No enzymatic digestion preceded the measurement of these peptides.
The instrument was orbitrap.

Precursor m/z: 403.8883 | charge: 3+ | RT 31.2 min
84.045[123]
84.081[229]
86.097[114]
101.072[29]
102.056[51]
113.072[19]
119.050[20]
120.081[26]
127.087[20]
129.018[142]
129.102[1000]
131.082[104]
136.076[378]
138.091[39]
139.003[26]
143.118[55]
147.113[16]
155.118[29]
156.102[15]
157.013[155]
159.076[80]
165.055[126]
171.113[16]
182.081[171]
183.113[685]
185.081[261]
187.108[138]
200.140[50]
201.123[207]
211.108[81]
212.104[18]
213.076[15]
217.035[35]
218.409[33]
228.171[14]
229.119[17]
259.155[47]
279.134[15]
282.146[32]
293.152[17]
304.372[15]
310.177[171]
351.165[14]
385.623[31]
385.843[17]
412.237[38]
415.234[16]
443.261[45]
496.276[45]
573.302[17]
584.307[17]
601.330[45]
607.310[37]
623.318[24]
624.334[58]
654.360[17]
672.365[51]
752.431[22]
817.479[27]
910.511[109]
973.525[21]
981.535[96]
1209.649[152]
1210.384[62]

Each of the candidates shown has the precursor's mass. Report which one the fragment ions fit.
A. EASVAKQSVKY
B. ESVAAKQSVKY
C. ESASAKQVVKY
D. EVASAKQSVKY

Select D (EVASAKQSVKY).

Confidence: 99%
Peak labels:
  182.081 y1
  310.177 y2
  496.276 y4
  624.334 y5
  752.431 y6
  412.237 y7(2+)
  910.511 y8
  981.535 y9
  229.119 b2
  293.152 y2-NH3
  607.310 y5-NH3
  211.108 b2-H2O
  282.146 b3-H2O
  102.056 a1
  201.123 a2
  1209.649 precursor
  415.234 int. SAKQ
  443.261 int. KQSV
  84.045 immonium E-H2O
  84.081 immonium K-NH3
  101.072 immonium Q
  136.076 immonium Y